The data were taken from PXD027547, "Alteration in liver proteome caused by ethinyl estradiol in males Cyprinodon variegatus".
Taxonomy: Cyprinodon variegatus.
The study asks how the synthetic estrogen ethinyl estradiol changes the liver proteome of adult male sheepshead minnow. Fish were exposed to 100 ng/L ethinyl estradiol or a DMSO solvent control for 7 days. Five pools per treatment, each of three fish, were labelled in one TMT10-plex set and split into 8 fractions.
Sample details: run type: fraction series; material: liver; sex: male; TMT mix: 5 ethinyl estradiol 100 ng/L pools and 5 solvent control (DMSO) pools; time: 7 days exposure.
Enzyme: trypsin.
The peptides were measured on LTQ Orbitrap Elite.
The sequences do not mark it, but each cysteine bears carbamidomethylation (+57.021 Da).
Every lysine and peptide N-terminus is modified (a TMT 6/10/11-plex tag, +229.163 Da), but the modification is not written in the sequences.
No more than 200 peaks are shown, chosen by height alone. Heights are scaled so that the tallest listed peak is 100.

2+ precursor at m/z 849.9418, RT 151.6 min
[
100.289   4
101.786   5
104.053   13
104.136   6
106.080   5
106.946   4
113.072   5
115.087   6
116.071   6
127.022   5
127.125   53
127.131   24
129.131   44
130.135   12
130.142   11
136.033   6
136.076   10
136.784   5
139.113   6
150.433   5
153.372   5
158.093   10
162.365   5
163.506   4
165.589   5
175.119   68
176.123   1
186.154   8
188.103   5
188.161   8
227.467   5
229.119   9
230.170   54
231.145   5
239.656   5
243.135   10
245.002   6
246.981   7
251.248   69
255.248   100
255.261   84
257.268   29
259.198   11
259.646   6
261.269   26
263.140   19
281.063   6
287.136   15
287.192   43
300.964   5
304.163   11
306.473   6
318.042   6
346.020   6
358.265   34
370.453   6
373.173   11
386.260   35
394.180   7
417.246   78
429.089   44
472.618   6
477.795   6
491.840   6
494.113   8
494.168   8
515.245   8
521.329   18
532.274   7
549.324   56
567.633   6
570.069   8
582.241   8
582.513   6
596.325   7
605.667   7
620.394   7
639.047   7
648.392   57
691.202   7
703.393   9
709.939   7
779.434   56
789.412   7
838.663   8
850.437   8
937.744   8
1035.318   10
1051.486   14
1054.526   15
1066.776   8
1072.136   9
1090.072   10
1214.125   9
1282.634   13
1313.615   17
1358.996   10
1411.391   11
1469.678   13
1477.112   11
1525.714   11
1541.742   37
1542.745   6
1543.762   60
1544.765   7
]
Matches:
- GVYVMMSGLDLER (prob. 99%)
Monoisotopic mass: 1697.8684 Da | Matched intensity: 48% | Cleavages seen: 11 of 12 | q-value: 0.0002 | Protein: Isovaleryl-CoA dehydrogenase, mitochondrial (A0A3Q2E138) | Protein's organism: Cyprinodon variegatus
Labelled peaks: 417.246: y3, 175.119: y1, 648.392: b4, 549.324: b3, 779.434: b5, 230.170: cleaved tag, 127.125: tag reporter, 129.131: tag reporter, 287.192: b1, 386.260: b2, 358.265: a2, 127.131: tag reporter, 521.329: a3, 1313.615: y11, 287.136: y2-NH3, 1054.526: b8, 1051.486: y9, 104.053: Imm-M, 1282.634: b10, 130.135: tag reporter, 304.163: y2, 259.198: a1, 130.142: tag reporter, 373.173: internal-SGLD, 136.076: Imm-Y, 158.093: y1-NH3, 515.245: y4-NH3, 789.412: y7, 394.180: internal-YVM, 620.394: a4, 532.274: y4, 176.123: y1+i